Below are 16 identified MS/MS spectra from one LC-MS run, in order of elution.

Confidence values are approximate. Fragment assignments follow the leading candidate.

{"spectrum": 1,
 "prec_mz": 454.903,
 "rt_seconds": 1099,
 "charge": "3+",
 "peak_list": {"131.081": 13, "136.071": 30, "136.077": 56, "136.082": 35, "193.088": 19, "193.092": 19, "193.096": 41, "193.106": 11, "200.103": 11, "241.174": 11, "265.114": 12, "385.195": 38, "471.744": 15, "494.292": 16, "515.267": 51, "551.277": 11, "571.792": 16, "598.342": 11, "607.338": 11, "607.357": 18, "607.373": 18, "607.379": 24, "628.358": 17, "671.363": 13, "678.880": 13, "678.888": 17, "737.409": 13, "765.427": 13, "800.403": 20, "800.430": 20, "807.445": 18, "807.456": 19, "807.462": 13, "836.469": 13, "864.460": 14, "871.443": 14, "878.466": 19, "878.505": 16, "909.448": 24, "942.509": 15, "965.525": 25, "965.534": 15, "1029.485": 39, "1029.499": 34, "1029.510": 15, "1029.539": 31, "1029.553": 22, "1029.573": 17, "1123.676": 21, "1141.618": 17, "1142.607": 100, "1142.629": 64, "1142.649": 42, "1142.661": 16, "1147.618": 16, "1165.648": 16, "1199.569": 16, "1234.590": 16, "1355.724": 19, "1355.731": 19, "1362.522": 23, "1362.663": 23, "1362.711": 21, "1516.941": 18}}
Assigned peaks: 671.36 y5 | 800.40 y6 | 871.44 y7 | 471.74 y8^2 | 1029.51 y9 | 515.27 y9^2 | 1142.61 y10 | 571.79 y10^2 | 807.45 y7-CH4SO | 193.10 a2 | 136.08 immonium Y
Hits: {"GYISAAELRHVM[Oxidation]": 0.98}
PTMs: oxidation on M12
Matched intensity: 25%
Neutral mass: 1361.687 Da

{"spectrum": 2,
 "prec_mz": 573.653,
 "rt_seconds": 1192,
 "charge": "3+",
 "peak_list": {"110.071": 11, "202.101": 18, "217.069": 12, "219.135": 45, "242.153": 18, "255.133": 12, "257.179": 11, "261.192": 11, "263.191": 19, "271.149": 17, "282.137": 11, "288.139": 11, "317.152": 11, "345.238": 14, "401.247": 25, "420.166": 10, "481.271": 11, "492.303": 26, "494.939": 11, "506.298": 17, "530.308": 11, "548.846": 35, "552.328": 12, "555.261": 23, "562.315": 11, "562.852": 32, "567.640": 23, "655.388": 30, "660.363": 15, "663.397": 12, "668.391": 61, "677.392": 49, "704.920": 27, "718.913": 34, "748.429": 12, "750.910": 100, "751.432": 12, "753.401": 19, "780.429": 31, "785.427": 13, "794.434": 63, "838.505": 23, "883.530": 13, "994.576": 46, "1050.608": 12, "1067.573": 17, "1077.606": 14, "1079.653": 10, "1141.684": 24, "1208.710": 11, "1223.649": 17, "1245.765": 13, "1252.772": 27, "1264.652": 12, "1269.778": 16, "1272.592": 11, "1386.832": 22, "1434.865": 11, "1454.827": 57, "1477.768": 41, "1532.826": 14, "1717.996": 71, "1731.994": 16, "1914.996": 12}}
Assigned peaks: 219.14 y2 | 242.15 b2 | 506.30 b9^2 | 677.39 b12^2 | 750.91 b13^2 | 794.43 b14^2 | 994.58 b9-NH3 | 668.39 b12-H2O^2 | 785.43 b14-H2O^2 | 567.64 parent-H2O^3
Hits: {"IQPFRRAAAIQTM[Oxidation]SL": 0.90}
PTMs: oxidation on M13
Matched intensity: 30%
Neutral mass: 1717.937 Da

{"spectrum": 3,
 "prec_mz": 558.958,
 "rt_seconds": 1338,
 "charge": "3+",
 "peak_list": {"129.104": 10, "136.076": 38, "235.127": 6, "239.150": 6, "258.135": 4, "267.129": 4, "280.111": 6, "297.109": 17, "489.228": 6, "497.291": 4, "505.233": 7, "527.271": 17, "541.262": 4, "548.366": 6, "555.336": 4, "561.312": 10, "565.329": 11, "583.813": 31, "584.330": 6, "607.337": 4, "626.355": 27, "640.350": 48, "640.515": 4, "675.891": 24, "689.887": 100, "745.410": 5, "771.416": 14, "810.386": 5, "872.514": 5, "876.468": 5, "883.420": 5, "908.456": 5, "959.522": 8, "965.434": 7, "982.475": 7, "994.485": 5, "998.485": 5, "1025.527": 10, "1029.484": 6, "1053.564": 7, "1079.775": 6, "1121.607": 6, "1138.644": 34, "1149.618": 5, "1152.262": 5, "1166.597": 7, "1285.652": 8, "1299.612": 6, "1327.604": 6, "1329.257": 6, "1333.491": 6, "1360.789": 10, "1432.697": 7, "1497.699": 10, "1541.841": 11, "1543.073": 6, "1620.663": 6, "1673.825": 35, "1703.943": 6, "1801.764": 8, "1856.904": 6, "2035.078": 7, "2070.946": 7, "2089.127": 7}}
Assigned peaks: 297.11 y2 | 982.48 b9 | 527.27 b10^2 | 1166.60 b11 | 583.81 b11^2 | 640.35 b12^2 | 689.89 b13^2 | 1541.84 b14 | 771.42 b14^2 | 136.08 immonium Y
Hits: {"RSYYRGAAGALLVYD": 0.90}
PTMs: none
Matched intensity: 40%
Neutral mass: 1673.852 Da

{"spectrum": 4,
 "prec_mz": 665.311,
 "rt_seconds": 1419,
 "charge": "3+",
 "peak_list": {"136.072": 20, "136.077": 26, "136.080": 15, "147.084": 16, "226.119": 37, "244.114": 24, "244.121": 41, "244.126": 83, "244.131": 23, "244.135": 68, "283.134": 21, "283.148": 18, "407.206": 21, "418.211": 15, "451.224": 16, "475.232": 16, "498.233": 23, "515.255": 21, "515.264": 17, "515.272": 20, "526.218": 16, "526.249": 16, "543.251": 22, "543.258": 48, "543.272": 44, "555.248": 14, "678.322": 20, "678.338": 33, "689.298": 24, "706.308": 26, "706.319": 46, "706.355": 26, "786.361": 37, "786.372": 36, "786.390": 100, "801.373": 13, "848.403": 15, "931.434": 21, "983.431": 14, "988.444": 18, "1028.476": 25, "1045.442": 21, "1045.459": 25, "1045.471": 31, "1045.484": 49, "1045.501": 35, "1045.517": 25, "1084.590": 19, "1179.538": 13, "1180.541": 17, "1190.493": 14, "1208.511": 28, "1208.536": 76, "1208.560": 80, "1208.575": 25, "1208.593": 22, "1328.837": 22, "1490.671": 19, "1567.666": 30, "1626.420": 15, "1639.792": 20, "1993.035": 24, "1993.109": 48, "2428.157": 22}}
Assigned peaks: 244.13 y2 | 786.37 y7 | 543.26 b5 | 706.32 b6 | 931.43 b8 | 988.44 b9 | 1045.47 b10 | 1208.54 b11 | 1490.67 b14 | 226.12 y2-H2O | 689.30 b6-NH3 | 786.36 b7-NH3 | 515.26 a5 | 678.32 a6 | 1180.54 a11 | 136.08 immonium Y
Hits: {"YPQGPYPQGGYPQGPYPQ": 0.90}
PTMs: none
Matched intensity: 27%
Neutral mass: 1992.911 Da

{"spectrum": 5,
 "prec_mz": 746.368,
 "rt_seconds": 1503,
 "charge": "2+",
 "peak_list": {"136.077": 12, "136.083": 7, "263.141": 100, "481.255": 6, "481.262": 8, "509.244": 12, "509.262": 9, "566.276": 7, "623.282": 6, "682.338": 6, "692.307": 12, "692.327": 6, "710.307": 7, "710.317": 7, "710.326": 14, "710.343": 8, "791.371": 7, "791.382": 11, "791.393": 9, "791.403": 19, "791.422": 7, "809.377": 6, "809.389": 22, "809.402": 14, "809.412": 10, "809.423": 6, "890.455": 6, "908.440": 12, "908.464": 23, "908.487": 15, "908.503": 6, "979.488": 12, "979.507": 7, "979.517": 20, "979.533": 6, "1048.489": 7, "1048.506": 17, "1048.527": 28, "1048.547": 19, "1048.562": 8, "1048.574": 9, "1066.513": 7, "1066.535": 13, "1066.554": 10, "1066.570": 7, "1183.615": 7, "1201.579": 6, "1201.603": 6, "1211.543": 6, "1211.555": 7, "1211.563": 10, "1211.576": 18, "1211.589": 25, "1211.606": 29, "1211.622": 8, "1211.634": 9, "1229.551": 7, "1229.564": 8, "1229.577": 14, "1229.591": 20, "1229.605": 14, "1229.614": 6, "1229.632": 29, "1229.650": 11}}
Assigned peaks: 263.14 y2 | 509.24 b5 | 566.28 b6 | 623.28 b7 | 710.33 b8 | 809.39 b9 | 908.46 b10 | 979.49 b11 | 1066.54 b12 | 1229.59 b13 | 908.44 y9-H2O | 692.31 b8-H2O | 791.38 b9-H2O | 890.46 b10-H2O | 481.26 b11-H2O^2 | 1048.53 b12-H2O | 1211.58 b13-H2O | 1201.60 a13 | 136.08 immonium Y
Hits: {"SGNLHGGSVVASYPF": 0.99}
PTMs: none
Matched intensity: 42%
Neutral mass: 1490.721 Da

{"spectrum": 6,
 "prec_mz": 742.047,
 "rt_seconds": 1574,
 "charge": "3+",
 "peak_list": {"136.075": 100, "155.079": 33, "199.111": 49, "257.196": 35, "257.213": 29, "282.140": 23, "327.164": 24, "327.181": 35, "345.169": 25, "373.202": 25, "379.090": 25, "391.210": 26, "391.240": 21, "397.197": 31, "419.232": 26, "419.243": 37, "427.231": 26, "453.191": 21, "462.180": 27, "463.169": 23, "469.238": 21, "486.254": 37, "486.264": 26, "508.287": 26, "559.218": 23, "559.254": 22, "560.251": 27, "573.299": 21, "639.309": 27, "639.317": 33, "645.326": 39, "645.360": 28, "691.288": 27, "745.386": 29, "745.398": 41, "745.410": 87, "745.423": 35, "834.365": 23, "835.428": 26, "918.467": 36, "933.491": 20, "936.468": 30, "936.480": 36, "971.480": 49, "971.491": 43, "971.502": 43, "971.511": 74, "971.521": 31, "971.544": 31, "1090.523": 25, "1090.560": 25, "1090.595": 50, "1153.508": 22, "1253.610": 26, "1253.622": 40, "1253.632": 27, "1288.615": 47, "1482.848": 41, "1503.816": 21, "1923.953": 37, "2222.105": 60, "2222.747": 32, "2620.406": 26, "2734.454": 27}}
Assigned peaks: 327.16 y4 | 745.40 y8 | 373.20 y8^2 | 971.49 y10 | 486.25 y10^2 | 1288.62 y13 | 282.14 b3 | 639.32 b6 | 835.43 b8 | 936.48 b9 | 1090.56 b11 | 1253.62 b12 | 918.47 b9-H2O | 136.08 immonium Y
Hits: {"SPPPPYPVTPGYPEPALHPGPG": 0.90}
PTMs: none
Matched intensity: 25%
Neutral mass: 2223.119 Da

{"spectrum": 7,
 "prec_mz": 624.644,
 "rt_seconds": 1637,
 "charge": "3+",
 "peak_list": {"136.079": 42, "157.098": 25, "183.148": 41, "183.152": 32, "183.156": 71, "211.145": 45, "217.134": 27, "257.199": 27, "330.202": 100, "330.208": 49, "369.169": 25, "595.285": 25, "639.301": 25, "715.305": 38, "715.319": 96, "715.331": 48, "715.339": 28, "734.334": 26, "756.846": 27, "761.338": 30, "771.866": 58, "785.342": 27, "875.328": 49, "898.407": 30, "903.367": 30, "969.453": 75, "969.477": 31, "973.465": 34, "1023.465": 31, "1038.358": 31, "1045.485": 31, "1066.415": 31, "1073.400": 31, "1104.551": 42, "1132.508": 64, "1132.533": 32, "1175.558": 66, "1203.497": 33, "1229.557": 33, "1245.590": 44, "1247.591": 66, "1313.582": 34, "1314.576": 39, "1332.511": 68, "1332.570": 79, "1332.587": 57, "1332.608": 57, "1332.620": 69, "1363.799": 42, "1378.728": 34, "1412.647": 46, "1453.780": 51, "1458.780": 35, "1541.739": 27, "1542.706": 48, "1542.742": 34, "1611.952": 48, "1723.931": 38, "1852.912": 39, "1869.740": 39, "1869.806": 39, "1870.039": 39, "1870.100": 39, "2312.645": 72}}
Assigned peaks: 330.20 y3 | 761.34 b7 | 898.41 b8 | 969.45 b9 | 1132.51 b10 | 1332.59 b12 | 715.32 b13^2 | 1542.71 b14 | 771.87 b14^2 | 1314.58 b12-H2O | 157.10 a2
Hits: {"SPGQEVYHAYAEPLPIT": 0.90}
PTMs: none
Matched intensity: 22%
Neutral mass: 1870.910 Da

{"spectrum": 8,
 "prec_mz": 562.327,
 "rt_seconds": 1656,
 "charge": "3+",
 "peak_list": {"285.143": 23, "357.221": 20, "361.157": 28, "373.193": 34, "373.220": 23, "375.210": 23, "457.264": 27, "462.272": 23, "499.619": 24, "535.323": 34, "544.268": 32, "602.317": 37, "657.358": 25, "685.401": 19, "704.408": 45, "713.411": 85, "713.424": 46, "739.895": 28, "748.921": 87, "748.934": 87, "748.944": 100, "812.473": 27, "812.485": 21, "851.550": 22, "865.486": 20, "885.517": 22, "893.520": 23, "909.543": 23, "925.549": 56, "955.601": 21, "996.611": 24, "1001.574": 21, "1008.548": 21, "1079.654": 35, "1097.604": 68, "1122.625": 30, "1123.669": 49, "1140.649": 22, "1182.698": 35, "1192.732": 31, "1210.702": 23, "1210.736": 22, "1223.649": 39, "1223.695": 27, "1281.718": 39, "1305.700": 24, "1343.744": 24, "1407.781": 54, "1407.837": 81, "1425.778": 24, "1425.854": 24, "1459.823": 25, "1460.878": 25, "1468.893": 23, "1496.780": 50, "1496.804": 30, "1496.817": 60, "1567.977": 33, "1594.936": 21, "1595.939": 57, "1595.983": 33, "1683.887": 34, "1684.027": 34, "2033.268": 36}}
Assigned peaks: 602.32 b5 | 812.47 b7 | 925.55 b8 | 1097.60 b10 | 1210.70 b11 | 1425.78 b14 | 713.41 b14^2 | 1496.82 b15 | 748.92 b15^2 | 1595.94 b16 | 1407.78 b14-H2O | 704.41 b14-H2O^2
Hits: {"DRTKTPIIATLASGAVA": 0.90}
PTMs: none
Matched intensity: 28%
Neutral mass: 1683.959 Da

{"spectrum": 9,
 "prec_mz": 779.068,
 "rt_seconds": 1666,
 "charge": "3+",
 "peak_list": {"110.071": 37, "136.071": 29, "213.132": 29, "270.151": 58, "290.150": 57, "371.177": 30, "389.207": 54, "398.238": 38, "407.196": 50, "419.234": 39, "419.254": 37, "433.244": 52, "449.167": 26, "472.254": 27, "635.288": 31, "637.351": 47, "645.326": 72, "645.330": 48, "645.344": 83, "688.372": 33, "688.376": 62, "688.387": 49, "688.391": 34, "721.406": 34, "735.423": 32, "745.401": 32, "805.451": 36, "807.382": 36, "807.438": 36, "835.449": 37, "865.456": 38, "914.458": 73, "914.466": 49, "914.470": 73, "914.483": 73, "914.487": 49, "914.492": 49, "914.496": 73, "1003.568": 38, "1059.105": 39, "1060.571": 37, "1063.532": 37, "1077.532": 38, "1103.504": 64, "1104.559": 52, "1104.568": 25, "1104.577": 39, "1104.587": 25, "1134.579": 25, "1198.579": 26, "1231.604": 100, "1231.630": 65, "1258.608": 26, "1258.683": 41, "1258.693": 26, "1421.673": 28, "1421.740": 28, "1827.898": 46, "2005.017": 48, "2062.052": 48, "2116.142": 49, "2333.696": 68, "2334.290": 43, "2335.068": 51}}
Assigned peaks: 688.38 y7 | 914.47 y9 | 1077.53 y10 | 1231.60 y12 | 1104.57 b11 | 2062.05 y20-H2O | 110.07 immonium H
Hits: {"APSPPPPYPVTPGYPEPALHPGP": 0.90}
PTMs: none
Matched intensity: 13%
Neutral mass: 2334.182 Da

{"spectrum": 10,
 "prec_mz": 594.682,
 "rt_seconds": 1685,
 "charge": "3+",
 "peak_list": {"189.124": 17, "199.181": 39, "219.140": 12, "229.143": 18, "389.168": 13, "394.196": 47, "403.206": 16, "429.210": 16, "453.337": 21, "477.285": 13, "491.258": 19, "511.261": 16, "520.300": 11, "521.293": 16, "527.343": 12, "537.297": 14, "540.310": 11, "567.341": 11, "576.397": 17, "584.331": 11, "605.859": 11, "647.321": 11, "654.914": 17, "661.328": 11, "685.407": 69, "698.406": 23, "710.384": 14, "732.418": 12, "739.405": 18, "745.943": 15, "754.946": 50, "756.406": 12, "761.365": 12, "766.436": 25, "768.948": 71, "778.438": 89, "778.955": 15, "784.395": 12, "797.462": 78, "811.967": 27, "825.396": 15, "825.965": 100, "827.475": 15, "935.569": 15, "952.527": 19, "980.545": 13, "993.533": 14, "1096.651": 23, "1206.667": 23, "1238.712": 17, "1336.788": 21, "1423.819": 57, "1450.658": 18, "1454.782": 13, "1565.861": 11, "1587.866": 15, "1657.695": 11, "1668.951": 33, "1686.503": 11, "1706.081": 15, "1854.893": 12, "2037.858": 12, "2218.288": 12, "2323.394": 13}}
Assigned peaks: 189.12 y2 | 685.41 y13^2 | 778.44 y15^2 | 1668.95 y16 | 1336.79 b12 | 1423.82 b13 | 768.95 b14^2 | 797.46 b15^2 | 825.97 b16^2 | 1206.67 b11-NH3 | 199.18 a2
Hits: {"IIADVRAAREQISIGGL": 0.99}
PTMs: none
Matched intensity: 41%
Neutral mass: 1781.024 Da

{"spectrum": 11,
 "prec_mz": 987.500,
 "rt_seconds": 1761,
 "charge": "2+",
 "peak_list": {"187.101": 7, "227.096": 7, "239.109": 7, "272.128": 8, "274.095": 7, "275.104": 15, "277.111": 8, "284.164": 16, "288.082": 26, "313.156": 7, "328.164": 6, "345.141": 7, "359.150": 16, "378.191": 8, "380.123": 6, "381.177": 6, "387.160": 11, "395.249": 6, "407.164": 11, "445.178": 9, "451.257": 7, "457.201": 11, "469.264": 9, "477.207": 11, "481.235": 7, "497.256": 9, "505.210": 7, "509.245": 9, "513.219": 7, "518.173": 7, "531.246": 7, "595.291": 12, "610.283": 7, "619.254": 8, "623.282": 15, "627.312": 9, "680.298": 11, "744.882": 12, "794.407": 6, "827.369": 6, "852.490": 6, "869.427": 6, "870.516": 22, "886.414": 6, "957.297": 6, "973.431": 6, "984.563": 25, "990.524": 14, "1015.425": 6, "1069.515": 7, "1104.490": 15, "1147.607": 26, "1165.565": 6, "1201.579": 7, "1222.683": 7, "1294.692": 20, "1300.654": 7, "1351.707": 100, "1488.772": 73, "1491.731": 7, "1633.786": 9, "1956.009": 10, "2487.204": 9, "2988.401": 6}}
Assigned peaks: 870.52 y8 | 984.56 y9 | 1147.61 y10 | 1294.69 y11 | 1351.71 y12 | 1488.77 y13 | 744.88 y13^2 | 794.41 y14^2 | 288.08 b3 | 623.28 b6 | 680.30 b7 | 827.37 b8 | 1104.49 b10 | 852.49 y8-H2O | 272.13 int(GDV)
Hits: {"DGDVVHGFYNPAVSRIVE": 0.90}
PTMs: none
Matched intensity: 48%
Neutral mass: 1972.985 Da

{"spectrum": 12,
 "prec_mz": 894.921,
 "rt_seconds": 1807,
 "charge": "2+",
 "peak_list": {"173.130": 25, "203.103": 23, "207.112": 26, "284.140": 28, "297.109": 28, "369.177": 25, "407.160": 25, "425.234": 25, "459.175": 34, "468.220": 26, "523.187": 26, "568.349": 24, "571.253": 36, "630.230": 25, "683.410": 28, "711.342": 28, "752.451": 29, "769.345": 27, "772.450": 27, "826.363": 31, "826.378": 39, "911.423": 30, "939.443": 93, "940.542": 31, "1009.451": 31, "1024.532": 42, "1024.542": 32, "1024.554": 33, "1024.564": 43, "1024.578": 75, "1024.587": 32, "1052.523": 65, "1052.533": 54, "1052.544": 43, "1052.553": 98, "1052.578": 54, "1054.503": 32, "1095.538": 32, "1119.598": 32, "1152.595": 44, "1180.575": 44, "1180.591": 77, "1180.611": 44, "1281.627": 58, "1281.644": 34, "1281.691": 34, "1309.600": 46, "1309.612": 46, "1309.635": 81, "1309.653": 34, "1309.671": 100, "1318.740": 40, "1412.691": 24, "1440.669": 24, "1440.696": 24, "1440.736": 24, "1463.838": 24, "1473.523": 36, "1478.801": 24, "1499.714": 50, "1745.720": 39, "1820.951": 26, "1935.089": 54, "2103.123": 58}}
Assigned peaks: 769.35 b7 | 826.36 b8 | 939.44 b9 | 1052.53 b10 | 1180.59 b11 | 1309.64 b12 | 1440.67 b13 | 1024.54 a10 | 1152.60 a11 | 1281.64 a12
Hits: {"[Gln->pyro-Glu]-QTESPSRGLIQEMSGDA": 0.90}
PTMs: cyclisation to pyroglutamate on the N-terminus
Matched intensity: 20%
Neutral mass: 1787.827 Da

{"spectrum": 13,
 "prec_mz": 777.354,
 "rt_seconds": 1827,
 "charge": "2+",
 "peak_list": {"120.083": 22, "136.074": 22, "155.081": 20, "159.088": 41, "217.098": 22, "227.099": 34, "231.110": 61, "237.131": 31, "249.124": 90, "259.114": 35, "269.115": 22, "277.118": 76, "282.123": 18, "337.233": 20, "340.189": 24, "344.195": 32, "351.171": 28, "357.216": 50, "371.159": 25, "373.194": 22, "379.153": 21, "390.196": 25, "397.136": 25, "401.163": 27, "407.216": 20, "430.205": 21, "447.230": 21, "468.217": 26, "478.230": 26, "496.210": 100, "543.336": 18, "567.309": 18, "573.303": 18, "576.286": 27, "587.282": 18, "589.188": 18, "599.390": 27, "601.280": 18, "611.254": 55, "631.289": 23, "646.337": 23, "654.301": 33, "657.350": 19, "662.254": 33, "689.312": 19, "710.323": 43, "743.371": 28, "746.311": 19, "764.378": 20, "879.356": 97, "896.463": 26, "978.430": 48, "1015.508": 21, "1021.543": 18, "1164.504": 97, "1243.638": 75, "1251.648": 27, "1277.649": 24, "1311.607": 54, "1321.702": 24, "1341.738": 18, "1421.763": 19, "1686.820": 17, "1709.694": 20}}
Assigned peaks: 269.12 y2 | 879.36 y8 | 978.43 y9 | 1164.50 y10 | 277.12 b2 | 576.29 b4 | 746.31 y7-H2O | 259.11 b2-H2O | 657.35 b5-H2O | 249.12 a2 | 282.12 int(GSH) | 120.08 immonium F | 136.07 immonium Y
Hits: {"EFIWVDGSHVDYS": 0.90}
PTMs: none
Matched intensity: 29%
Neutral mass: 1552.693 Da

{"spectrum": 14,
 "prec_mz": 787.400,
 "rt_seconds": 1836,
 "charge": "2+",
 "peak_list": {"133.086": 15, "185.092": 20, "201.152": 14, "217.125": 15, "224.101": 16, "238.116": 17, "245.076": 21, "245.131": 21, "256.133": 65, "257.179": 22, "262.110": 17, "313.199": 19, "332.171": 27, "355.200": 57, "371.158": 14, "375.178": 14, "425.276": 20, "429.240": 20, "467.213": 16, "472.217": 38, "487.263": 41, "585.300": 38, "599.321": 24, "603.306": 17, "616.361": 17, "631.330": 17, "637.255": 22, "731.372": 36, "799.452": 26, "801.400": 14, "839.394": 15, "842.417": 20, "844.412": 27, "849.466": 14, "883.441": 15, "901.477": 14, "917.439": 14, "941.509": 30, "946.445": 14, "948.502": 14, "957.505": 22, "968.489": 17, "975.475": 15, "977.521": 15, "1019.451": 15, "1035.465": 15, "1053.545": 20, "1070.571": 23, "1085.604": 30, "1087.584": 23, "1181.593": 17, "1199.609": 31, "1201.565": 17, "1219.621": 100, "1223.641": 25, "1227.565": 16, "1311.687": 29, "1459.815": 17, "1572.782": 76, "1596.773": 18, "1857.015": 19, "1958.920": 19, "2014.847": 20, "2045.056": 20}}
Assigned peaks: 975.48 y10 | 185.09 b2 | 256.13 b3 | 355.20 b4 | 599.32 b6 | 844.41 b9 | 957.51 b10 | 1199.61 b13 | 245.08 y2-NH3 | 238.12 b3-H2O | 1181.59 b13-H2O
Hits: {"SPAVPFSGTIQGGLQD": 0.90}
PTMs: none
Matched intensity: 21%
Neutral mass: 1572.785 Da

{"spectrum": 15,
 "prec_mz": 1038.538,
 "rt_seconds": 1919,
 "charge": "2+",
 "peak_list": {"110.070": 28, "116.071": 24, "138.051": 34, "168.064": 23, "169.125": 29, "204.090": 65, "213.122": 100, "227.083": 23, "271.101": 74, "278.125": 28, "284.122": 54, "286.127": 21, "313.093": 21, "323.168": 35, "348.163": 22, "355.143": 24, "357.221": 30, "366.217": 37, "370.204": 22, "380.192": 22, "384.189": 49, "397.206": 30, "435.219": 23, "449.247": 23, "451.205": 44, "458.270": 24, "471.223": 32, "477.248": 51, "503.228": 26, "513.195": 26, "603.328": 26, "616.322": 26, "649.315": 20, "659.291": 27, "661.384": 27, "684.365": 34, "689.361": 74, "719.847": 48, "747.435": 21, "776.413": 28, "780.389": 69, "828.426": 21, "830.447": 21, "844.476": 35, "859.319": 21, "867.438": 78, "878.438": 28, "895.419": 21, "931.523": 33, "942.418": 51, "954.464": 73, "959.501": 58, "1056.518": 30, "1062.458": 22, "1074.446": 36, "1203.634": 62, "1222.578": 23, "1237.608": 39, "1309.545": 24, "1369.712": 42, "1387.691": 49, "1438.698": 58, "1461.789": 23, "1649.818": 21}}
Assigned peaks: 116.07 y1 | 213.12 y2 | 689.36 y7 | 959.50 b10 | 1203.63 b12 | 1387.69 b14 | 867.44 y18-NH3^2 | 1369.71 b14-H2O | 380.19 int(GPPQ) | 477.25 int(PGPPQ) | 603.33 int(PLPAHS) | 110.07 immonium H
Hits: {"DPLPAHSGALPFPSPGPPQPP": 0.90}
PTMs: none
Matched intensity: 27%
Neutral mass: 2075.061 Da

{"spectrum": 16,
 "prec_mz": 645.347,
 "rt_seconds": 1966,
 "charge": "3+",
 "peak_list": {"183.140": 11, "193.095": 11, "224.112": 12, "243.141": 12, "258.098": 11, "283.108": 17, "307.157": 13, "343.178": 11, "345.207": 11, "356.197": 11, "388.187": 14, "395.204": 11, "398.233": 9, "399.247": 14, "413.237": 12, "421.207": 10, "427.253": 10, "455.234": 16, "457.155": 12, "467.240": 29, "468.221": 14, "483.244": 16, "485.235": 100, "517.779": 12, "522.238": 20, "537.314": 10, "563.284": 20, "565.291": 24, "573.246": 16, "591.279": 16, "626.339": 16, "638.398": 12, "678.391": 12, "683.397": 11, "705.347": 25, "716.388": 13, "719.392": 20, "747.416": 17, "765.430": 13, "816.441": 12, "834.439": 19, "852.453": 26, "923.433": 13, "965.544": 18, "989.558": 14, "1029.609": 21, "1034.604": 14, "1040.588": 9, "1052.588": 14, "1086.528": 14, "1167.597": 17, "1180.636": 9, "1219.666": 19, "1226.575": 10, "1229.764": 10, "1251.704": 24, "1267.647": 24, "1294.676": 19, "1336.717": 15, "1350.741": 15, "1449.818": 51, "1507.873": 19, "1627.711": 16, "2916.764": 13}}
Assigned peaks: 388.19 y4 | 485.24 y5 | 678.39 b6 | 765.43 b7 | 852.45 b8 | 965.54 b9 | 1052.59 b10 | 1180.64 b11 | 1350.74 b13 | 1449.82 b14 | 468.22 y5-NH3 | 747.42 b7-H2O | 834.44 b8-H2O
Hits: {"LPPEQLSSLSQAVVPPSAN": 0.90}
PTMs: none
Matched intensity: 30%
Neutral mass: 1933.019 Da

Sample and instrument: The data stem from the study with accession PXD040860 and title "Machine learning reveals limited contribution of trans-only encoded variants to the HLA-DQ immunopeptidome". The origin of the sample is Homo sapiens. Sample details: run type: fraction series; strain: IHW09043; material: HLA-homozygous B lymphoblastoid cells; medium: RPMI with 15% fetal bovine serum and sodium pyruvate; extract: HLA-DQ-bound peptides (SPVL3 antibody affinity eluate); fraction: RP-HPLC fraction 22. Take into account that no protease digestion was applied to these peptides. Acquired on TripleTOF 5600.